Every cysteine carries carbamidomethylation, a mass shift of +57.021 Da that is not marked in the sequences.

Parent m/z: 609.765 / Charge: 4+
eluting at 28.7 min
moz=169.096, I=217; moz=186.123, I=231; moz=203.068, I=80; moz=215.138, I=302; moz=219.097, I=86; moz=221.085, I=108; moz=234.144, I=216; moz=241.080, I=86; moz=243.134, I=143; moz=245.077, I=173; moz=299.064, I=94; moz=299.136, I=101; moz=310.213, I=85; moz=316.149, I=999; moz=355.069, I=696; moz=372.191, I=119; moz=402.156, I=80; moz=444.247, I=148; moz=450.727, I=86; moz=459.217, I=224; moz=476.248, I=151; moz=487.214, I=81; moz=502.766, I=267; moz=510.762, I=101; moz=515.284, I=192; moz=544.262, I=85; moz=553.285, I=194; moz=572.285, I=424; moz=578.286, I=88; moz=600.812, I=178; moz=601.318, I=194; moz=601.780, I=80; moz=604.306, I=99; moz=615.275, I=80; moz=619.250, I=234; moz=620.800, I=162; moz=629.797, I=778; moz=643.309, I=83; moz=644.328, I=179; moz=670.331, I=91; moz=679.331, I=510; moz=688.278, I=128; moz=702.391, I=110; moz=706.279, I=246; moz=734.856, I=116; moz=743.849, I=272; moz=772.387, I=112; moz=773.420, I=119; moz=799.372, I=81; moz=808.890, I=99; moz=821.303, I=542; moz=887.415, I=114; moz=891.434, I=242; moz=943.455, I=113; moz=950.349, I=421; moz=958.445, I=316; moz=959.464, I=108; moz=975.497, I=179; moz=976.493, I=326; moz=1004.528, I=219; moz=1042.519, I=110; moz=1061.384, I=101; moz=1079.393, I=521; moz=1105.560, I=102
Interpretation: KGTGDCSDEEVDGKADGAEAKPAE (prob. 99%)
Chemical formula: C96H154N28O44S
Theoretical neutral mass: 2435.0394 Da
Intensity explained: 59%
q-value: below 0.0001
Observed mass: 2435.031 Da
Order not fixed by the main ion series: K1-G2, T3-D5, G13-K14, G17-A18, A23-E24
Matched peaks: y(3) at 316.149; y(13)(2+) at 629.797; b(8) at 821.303; b(10) at 1079.393; y(14)(2+) at 679.331; y(12)(2+) at 572.285; b(9) at 950.349; y(10) at 958.445; y(15)(2+) at 743.849; b(7) at 706.279; b(6) at 619.250; b(2) at 186.123; b(5) at 459.217; b(2)-NH3 at 169.096; y(5) at 515.284; y(6) at 644.328; DE internal at 245.077; y(13)-H2O(2+) at 620.800; y(4) at 444.247; b(7)-H2O at 688.278; y(15)-H2O(2+) at 734.856; y(9) at 887.415; y(8) at 772.387; b(10)-H2O at 1061.384; y(14)-H2O(2+) at 670.331; y(2) at 219.097; y(16)-H2O(2+) at 799.372; SD internal at 203.068; b(8)-H2O(2+) at 402.156

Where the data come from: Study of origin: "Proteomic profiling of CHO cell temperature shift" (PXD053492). Taxon: Cricetulus griseus. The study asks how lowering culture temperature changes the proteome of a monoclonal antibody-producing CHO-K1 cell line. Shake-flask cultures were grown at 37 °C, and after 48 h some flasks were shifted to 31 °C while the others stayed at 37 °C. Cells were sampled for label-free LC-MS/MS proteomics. The sample: strain: CHO-K1 (monoclonal antibody producing); material: cells; medium: SFM-II; treatment: temperature shift to 31 °C. The enzyme used for digestion was trypsin. The measurements used Orbitrap Eclipse as the mass spectrometer and HCD for fragmentation.